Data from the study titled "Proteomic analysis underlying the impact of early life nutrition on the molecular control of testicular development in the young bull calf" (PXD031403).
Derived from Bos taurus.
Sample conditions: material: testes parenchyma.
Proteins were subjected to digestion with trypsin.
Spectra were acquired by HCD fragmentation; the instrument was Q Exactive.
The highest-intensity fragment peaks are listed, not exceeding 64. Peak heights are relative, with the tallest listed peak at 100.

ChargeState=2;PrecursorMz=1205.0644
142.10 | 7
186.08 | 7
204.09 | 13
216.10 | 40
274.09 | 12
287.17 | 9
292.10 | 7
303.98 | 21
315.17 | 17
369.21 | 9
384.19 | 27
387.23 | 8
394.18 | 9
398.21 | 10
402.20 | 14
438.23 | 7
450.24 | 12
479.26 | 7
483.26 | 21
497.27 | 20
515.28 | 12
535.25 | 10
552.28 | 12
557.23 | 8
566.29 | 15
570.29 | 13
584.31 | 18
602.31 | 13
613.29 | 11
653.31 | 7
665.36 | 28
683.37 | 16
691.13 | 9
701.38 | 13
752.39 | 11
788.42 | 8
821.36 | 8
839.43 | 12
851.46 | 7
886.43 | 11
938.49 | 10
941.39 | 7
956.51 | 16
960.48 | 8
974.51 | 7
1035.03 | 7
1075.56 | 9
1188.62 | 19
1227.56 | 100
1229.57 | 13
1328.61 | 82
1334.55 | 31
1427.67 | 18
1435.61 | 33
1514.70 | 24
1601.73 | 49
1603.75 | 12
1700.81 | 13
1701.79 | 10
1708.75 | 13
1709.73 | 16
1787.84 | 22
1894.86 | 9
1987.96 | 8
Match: unknown